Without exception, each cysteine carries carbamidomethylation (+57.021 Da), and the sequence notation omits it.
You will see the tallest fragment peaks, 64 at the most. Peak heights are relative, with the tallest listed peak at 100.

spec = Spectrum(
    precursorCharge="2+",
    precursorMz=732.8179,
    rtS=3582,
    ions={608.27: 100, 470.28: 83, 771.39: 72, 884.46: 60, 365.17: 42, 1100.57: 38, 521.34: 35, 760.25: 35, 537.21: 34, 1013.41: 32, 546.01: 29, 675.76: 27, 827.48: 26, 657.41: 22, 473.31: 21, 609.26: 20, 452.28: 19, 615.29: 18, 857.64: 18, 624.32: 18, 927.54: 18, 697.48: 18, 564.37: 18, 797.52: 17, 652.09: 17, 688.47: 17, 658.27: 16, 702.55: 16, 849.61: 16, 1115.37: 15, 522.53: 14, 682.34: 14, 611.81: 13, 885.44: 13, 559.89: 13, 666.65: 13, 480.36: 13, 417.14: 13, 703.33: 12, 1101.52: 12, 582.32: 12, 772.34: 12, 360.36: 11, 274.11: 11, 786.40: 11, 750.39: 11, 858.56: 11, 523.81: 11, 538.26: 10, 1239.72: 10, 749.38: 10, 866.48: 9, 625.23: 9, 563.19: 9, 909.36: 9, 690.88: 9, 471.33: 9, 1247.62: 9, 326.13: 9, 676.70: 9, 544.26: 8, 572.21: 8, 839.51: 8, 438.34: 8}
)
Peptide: CGFSELYSW[+31.9898]QR
Confidence: 0.85
Formula: C64H89N17O21S
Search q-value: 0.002
From protein: Isoleucine--tRNA ligase, mitochondrial (IARS2, A0A0B8RZH4)
Protein's organism: Sus scrofa
Measured neutral mass: 1463.621 Da
Annotated peaks: 365.17 is b3, 452.28 is b4, 521.34 is y3, 522.53 is y3 13C, 563.19 is b5-H2O, 608.27 is y4, 609.26 is y4 13C, 624.32 is y9++, 771.39 is y5, 772.34 is y5 13C, 839.51 is b7-H2O, 866.48 is y6-H2O, 884.46 is y6, 885.44 is y6 13C, 1013.41 is y7, 1100.57 is y8, 1101.52 is y8 13C, 1247.62 is y9

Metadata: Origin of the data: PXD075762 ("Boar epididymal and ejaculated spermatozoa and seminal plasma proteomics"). Sample organism: Sus scrofa domesticus. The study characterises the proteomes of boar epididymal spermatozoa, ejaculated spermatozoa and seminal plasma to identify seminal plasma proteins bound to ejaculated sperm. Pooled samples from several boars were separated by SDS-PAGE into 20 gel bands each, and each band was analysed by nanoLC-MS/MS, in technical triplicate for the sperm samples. Sample conditions: strain: Pietrain; material: ejaculated spermatozoa; health: mature fertile; fraction: gel band 3; extract: SDS extraction, SDS-PAGE in-gel tryptic digest. Digestion was done with trypsin. Acquisition details: instrument LTQ Orbitrap Velos, fragmentation CID. Fragment tolerance: 0.5 m/z.